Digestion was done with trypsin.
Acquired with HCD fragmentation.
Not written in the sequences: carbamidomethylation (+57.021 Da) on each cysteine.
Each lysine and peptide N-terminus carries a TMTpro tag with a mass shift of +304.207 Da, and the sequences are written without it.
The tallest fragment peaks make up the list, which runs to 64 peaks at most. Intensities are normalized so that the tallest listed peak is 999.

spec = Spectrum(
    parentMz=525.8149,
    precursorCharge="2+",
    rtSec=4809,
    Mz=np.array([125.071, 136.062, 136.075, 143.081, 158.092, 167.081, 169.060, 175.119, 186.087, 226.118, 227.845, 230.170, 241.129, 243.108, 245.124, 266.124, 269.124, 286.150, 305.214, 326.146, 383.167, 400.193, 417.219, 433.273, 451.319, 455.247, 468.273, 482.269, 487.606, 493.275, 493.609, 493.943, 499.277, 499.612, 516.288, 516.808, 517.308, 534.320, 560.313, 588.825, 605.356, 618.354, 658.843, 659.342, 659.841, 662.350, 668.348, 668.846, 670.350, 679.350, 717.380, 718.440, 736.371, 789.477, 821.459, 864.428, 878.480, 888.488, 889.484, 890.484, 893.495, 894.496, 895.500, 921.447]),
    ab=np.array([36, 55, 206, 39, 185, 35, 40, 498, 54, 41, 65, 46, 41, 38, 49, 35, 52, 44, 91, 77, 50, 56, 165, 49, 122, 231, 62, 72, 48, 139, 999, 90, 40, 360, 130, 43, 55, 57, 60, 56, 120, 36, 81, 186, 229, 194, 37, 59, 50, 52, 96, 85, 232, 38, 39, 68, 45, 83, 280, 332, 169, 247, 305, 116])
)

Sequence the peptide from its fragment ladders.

With m/z 525.8149 and charge 2+, the precursor has a neutral mass of 1049.615 Da.

Reading the y ions from the C-terminus, with water plus a proton (19.018) as the start:
y1 175.119: +156.101 = R
y? 517.308: +342.189 = a gap (could be R + W, in either order)
y? 618.354: +101.046 = T
MH+ minus the last y ion: 432.27 = Q with the terminal +304.21

From the N-terminus, the b series, with one proton (1.007) as its origin:
b1 433.273: +432.266 = Q with the terminal +304.21
b2 534.320: +101.047 = T
b3 605.356: +71.036 = A
b4 718.440: +113.084 = L/I
b5 789.477: +71.037 = A
Step from the last b ion to MH+ less water: 243.13 = a gap (could be R + S, in either order)

The complement of y 175.119 lies 87.03 from b 789.477: S

The spectrum matches QTALASR, whose calculated mass is 1049.615 Da. The ladders do not distinguish L from I.

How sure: very high, 99%
Fragment matches:
y1: 175.119
y1-NH3: 158.092
b3: 605.356
whole tag: 305.214
b4: 718.440
b2: 534.320
y5: 517.308
b1: 433.273
y2-NH3: 245.124
p-H2O²⁺: 516.808
b5: 789.477
y6: 618.354